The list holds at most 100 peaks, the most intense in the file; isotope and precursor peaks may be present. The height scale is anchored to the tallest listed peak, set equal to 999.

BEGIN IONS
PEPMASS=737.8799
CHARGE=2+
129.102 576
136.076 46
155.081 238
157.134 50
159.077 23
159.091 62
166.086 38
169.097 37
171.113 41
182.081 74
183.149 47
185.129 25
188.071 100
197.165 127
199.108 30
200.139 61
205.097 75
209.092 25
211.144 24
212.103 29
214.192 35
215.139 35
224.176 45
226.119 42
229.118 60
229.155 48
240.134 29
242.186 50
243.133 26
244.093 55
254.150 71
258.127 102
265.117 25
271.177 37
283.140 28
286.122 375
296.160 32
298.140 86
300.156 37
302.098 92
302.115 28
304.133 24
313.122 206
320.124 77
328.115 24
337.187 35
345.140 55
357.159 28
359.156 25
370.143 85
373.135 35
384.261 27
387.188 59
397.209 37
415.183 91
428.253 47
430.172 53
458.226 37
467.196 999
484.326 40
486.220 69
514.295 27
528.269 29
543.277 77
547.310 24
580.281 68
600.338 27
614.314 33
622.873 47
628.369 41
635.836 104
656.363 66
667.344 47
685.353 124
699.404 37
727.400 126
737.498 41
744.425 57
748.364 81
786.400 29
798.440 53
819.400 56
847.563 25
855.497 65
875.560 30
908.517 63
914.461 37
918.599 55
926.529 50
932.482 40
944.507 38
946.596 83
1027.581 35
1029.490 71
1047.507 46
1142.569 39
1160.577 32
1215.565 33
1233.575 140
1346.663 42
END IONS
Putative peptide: KIGEDIAKATQDW (99%)
Calculated monoisotopic mass: 1473.7464 Da
Mass error: -0.8 ppm
Bonds covered: 11 of 12
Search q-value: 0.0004
Protein match: Large ribosomal subunit protein uL11 (rpl-12, P61866)
Protein's organism: Caenorhabditis elegans
Precursor neutral mass: 1473.745 Da
Cleavage: one end was not made by the enzyme
Peaks accounted for:
1233.575 y11
727.400 b7
635.836 b12²⁺
302.098 int. GED
415.183 int. IGED
748.364 y6
320.124 y2
543.277 b5
205.097 y1
1029.490 y9-H2O
656.363 b6
855.497 b8
908.517 b9-H2O
159.091 imm W
819.400 y7
345.140 int. TQD
430.172 y3-H2O
926.529 b9
242.186 b2
428.253 b4
1047.507 y9
224.176 b2-H2O
1346.663 y12
628.369 a6
932.482 y8
300.156 int. IGE
271.177 int. AKA
699.404 a7
214.192 a2
1027.581 b10
1215.565 y11-H2O
302.115 y2-H2O
514.295 b10²⁺
384.261 int. IAKA

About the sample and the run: Sample origin: Caenorhabditis elegans. Experimental condition: strain: syp-4::ha(ie29); gfp::cosa-1(meIs8); genotype: HA-tagged SYP-4, GFP-tagged COSA-1; material: meiotic nuclei from germline; time: young adult (48 hours after L1); medium: peptone-enriched nematode growth medium with E. coli OP50; treatment: bait: anti-HA antibody (SYP-4::HA); extract: anti-HA immunoprecipitation, in-gel digestion. Cleaved with chymotrypsin.